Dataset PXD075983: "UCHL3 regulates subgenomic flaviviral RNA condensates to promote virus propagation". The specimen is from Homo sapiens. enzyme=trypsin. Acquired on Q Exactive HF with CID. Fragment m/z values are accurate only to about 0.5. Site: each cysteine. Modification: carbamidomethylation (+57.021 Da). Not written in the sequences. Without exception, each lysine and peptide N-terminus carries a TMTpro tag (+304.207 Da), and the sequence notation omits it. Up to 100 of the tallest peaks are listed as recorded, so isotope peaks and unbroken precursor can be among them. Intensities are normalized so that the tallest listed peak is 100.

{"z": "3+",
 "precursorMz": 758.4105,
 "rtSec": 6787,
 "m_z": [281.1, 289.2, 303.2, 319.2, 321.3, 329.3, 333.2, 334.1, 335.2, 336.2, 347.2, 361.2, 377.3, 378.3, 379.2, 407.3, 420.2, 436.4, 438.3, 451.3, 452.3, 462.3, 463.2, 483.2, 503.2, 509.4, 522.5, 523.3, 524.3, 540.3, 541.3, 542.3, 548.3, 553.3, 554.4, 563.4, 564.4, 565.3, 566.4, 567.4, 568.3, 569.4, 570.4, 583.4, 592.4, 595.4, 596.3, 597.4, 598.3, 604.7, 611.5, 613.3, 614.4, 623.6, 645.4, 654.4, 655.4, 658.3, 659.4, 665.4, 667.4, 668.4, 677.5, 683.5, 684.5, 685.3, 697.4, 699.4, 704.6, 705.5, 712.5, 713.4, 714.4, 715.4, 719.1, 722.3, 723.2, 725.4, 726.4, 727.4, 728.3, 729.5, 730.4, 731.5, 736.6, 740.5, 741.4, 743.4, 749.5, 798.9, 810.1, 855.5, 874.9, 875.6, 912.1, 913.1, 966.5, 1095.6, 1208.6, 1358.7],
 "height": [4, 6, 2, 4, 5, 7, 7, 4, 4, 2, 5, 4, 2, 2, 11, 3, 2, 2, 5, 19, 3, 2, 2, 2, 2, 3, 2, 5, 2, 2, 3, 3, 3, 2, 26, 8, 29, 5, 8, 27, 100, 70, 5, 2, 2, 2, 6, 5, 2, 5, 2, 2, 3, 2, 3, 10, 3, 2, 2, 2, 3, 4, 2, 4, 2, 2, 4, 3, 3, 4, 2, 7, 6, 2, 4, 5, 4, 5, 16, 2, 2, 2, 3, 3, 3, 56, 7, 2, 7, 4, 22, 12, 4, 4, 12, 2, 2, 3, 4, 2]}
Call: SEETNTEIVECILK
Posterior probability: 90%
Elemental formula: C85[13C]14H167N19[15N]4O34S | Precursor mass error: -0.9 ppm | Species: Homo sapiens | Order taken from the database: S1-E7, V9-C11
Fragment assignments: 451.3 [y1], 564.4 [y2], 677.5 [y3], 1095.6 [b7], 1208.6 [b8], 855.5 [b12^2], 912.1 [b13^2], 654.4 [y8^2 or b9^2], 452.3 [y1 13C], 565.3 [y2 13C]